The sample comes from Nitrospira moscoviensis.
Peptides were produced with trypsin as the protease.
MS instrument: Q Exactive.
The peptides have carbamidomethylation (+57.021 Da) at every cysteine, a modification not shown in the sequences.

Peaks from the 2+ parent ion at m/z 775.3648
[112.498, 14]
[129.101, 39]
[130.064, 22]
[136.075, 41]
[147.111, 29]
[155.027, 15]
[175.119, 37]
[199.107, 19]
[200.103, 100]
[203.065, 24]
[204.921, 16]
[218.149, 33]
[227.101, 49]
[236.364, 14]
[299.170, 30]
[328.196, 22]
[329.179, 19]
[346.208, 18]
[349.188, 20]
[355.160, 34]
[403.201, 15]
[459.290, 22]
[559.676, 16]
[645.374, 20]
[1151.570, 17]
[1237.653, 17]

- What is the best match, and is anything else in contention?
  SDPEQANYWIQAK, secure, 99%

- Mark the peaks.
  129.101: y1-H2O
136.075: immonium Y
147.111: y1
203.065: b2
218.149: y2
328.196: y3-H2O
329.179: y3-NH3
346.208: y3
355.160: int PEQ
459.290: y4
645.374: y5

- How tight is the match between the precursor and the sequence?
  With a calculated m/z of 775.3677, the error comes to -3.8 ppm.

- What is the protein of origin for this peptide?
  Putative Lipoprotein, TraT related (NITMOv2_4832, A0A0K2GJR9), residues 70 to 82.